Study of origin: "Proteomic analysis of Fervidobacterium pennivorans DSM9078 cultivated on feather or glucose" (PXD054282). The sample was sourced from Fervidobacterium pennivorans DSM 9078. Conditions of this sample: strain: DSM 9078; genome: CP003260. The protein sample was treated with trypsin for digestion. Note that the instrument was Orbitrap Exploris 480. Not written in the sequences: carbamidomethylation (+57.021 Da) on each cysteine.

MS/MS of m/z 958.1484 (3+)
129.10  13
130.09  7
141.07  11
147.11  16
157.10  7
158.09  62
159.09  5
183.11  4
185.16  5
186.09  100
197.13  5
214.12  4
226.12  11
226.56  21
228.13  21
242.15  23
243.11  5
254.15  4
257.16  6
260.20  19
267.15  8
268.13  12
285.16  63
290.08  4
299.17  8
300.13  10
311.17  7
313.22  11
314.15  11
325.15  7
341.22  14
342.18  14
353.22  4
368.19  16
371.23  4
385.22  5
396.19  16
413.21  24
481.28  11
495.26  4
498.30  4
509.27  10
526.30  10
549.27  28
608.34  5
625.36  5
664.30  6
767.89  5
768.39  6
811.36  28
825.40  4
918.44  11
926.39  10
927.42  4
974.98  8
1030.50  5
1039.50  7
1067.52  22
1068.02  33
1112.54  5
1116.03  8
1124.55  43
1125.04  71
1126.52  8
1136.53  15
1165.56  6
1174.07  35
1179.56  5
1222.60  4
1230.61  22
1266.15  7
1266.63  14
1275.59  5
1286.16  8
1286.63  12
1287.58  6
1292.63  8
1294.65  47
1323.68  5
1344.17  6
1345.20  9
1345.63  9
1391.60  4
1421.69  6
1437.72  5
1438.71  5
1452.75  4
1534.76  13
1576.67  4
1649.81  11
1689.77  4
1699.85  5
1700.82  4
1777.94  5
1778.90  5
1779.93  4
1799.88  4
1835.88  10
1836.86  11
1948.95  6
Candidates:
1. NAVGALVNGQLWDLERPIDFDCELK (firm, 99%)
Formula: C127H198N34O40S | Calculated mass: 2871.4225 Da | Matched intensity: 77% | Protein: Threonine--tRNA ligase (thrS, H9UC13) | Protein positions: 35-59 | Observed mass: 2871.423 Da | Order not shown by the fragments: N1-A2, G9-Q10, P17-I18, C22-E23
Assigned peaks:
  186.09 b2
  1125.04 y18++ iso1
  285.16 b3
  158.09 a2
  1294.65 y22++
  1124.55 y18++
  1174.07 y19++
  1068.02 y17++ iso1
  549.27 y4
  811.36 y6
  413.21 b5
  242.15 internal-QL
  1067.52 y17++
  1230.61 y20++
  228.13 internal-AVG
  260.20 y2
  396.19 b5-NH3
  147.11 y1
  1136.53 y9
  341.22 internal-VGAL
  342.18 b4
  129.10 y1-H2O
  1534.76 y12
  268.13 b3-NH3
  918.44 y14++
  1649.81 y13
  300.13 internal-NGQ
  1835.88 y14
  926.39 y7
  526.30 b6
  509.27 b6-NH3
  974.98 y15++
  1292.63 y10
  267.15 b3-H2O
  299.17 internal-GQL
  1116.03 y18-NH3++
  1266.15 y21++
  325.15 b4-NH3
  130.09 y1-NH3
  157.10 internal-VG
  1421.69 y11
  1948.95 y15
  1344.17 y23++
  768.39 y12++ iso1
  257.16 a3
  1165.56 y19-NH3++
  664.30 y5
  159.09 imm(W)
  767.89 y12++
  385.22 a5
  1275.59 y10-NH3
  1030.50 y16-NH3++
  608.34 b7-NH3
  625.36 b7
  498.30 a6
  214.12 internal-VN
  371.23 y3-H2O
  825.40 y13++
  290.08 internal-CE